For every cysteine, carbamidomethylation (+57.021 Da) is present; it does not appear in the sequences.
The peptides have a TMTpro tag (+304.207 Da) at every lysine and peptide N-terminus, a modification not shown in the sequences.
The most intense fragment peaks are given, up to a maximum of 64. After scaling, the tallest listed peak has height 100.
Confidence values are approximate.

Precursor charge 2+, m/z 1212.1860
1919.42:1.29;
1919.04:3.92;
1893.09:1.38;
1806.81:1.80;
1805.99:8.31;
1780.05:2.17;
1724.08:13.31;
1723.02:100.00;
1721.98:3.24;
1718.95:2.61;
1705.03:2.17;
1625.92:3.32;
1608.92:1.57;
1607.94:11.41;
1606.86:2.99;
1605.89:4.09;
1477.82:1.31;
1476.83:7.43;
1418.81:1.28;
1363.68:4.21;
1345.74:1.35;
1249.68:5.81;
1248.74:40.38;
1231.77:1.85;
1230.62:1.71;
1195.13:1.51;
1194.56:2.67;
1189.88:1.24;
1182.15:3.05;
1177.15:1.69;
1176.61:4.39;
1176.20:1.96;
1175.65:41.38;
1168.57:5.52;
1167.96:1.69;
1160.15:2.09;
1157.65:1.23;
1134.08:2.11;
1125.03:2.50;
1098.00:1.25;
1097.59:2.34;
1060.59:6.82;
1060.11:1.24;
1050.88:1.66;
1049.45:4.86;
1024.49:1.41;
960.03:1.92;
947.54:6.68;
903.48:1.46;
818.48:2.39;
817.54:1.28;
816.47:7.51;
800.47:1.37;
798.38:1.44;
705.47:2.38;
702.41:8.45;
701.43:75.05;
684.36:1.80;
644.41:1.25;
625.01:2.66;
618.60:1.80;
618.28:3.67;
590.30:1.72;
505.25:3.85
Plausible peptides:
- AEISLELDKN[Deamidated]GLQVER - almost certain, 98%
Theoretical neutral mass: 2422.3564 Da
Precursor error: +0.4 ppm
Bonds covered: 11 of 15
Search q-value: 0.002
Species: Streptomyces formicae
Order taken from the database: A1-E2, Q13-R16
Ion assignments:
505.25 → b2
618.28 → b3
625.01 → y8++
644.41 → y5
701.43 → y6
702.41 → y6 iso1
705.47 → b4
800.47 → b5-H2O
816.47 → y7
817.54 → y7 iso1
818.48 → b5
947.54 → b6
1060.59 → b7
1157.65 → b8-H2O
1175.65 → b8
1248.74 → y8
1249.68 → y8 iso1
1345.74 → y9-H2O
1363.68 → y9
1476.83 → y10
1477.82 → y10 iso1
1605.89 → y11
1606.86 → y11 iso1
1607.94 → b9
1608.92 → b9 iso1
1705.03 → b10-H2O
1718.95 → y12
1723.02 → b10
1724.08 → b10 iso1
1780.05 → b11
1805.99 → y13
1806.81 → y13 iso1
1893.09 → b12
1919.04 → y14

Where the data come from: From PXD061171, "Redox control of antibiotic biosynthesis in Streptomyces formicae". Source species: Streptomyces formicae. Recorded for this sample: material: whole-cell biomass; medium: SFM agar; time: 5 days growth. The digesting enzyme was trypsin. Fragment spectra were generated by CID and measured on Orbitrap Eclipse. Fragment masses are of low resolution, good to about 0.5 m/z.